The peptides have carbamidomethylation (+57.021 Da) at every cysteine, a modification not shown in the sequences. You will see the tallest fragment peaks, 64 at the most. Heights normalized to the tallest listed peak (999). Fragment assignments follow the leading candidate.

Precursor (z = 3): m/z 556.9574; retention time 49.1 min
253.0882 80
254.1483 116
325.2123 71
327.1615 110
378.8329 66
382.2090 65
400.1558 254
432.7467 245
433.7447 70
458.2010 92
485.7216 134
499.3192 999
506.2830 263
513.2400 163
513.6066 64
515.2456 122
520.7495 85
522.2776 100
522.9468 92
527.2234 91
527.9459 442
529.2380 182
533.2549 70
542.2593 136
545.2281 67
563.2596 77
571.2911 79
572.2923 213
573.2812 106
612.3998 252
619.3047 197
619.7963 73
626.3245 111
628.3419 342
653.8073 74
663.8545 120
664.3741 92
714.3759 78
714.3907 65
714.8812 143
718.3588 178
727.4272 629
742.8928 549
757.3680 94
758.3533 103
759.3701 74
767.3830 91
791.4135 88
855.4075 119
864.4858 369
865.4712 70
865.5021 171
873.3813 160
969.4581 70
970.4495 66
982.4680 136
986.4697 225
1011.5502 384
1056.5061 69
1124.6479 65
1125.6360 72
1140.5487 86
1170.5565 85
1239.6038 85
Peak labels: 254.15 [internal PGV]; 327.16 [internal PGTA]; 400.16 [internal FHD]; 432.75 [y8++]; 458.20 [internal PGTAM]; 499.32 [y5+]; 506.28 [y9++]; 513.24 [internal IFHD]; 527.22 [b6-H2O+]; 527.95 [y15+++]; 529.24 [b10++]; 545.23 [b6+]; 612.40 [y6+]; 628.34 [y11++]; 653.81 [b13-H2O++]; 663.85 [y12++]; 714.39 [y13++]; 727.43 [y7+]; 742.89 [y14++]; 791.41 [y15++]; 864.49 [y8+]; 1011.55 [y9+]; 1124.65 [y10+]; 1170.56 [b11+]
Leading candidate: SPGTAMIFHDIPGVVK
Estimated probability: 99%
Other possibilities: none in contention
PTMs: none
Error: -12.1 ppm
Intensity explained: 59%
Order not fixed by the main ion series: P12-K16

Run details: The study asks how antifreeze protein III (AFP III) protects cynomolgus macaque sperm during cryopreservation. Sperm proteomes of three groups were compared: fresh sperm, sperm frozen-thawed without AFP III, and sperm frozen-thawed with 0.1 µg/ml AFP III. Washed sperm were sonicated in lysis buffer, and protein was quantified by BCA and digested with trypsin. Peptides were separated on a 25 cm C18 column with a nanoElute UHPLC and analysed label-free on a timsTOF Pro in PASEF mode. The sample: organism: Macaca fascicularis; material: sperm. Proteins were subjected to digestion with trypsin. The instrument was timsTOF Pro.